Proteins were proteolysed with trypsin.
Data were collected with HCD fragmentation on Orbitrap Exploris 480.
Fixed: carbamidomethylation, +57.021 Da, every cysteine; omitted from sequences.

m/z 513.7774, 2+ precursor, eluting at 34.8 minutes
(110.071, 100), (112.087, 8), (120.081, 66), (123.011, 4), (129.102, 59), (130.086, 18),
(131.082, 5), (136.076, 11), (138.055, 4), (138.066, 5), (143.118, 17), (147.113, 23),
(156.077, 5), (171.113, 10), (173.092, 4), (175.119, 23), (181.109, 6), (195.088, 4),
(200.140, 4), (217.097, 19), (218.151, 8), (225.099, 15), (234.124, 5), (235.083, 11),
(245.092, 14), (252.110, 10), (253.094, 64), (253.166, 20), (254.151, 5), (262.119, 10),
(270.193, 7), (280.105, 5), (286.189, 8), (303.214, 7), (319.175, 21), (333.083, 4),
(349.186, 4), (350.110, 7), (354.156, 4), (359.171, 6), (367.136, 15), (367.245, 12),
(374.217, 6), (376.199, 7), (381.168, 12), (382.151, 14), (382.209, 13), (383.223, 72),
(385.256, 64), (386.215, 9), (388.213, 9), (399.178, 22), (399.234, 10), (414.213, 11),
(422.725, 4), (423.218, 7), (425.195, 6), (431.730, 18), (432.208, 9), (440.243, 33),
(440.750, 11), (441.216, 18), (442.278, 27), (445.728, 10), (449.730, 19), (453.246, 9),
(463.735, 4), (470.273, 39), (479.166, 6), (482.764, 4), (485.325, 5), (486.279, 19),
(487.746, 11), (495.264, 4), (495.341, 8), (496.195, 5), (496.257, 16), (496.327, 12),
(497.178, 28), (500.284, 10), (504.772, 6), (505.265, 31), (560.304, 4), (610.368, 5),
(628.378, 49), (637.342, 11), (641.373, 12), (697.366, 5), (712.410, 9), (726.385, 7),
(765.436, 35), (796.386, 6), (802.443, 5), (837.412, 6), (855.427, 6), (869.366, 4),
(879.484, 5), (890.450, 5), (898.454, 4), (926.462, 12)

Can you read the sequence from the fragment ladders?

The precursor ion at m/z 513.7774 carries charge 2+, so its neutral mass is 1025.540 Da.

In the y series, reading runs from the C-terminus and begins at water plus a proton (19.018):
y1 147.113: +128.095 = K
y2 303.214: +156.101 = R
y ion 628.378: +325.164 = residues not identified by this step
y ion 765.436: +137.058 = H
y ion 879.484: +114.048 = N
MH+ minus the last y ion: 147.06 = F

b series, read from the N-terminus, beginning at a proton (1.007):
b2 262.119: +261.112 = tentatively F + N, order unknown
b3 399.178: +137.059 = H

Result: FNH[325.164]RK, incomplete where a mass is shown.

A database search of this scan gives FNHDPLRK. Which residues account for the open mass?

DPL accounts for the 325.164 gap (calc. 325.164).
Whole peptide: calculated 1025.541 Da, measured 1025.540.

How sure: confident, 98%
Interpreted peaks: immonium H at 110.071 | y_6++ at 383.223 | immonium F at 120.081 | internal HD at 253.094 | y_1-H2O+ at 129.102 | y_5+ at 628.378 | y_6+ at 765.436 | y_7++ at 440.243 | prec-NH3++ at 505.265 | b_4-NH3+ at 497.178 | y_1+ at 147.113 | b_3+ at 399.178 | y_7-NH3++ at 431.730 | y_1-NH3+ at 130.086 | internal HD-CO at 225.099 | internal NHD at 367.136 | b_3-NH3+ at 382.151 | b_2-NH3+ at 245.092 | y_4-NH3+ at 496.327 | internal PLR at 367.245 | b_3-H2O+ at 381.168 | internal NH at 252.110 | b_2+ at 262.119 | b_7-NH3++ at 432.208 | y_4-H2O+ at 495.341 | immonium R-NH3 at 112.087 | y_2-NH3+ at 286.189 | internal LR at 270.193 | y_2+ at 303.214 | prec-H2O++ at 504.772 | y_6-H2O++ at 374.217 | a_2+ at 234.124 | y_7+ at 879.484 | b_4-H2O+ at 496.195 | y_5-H2O+ at 610.368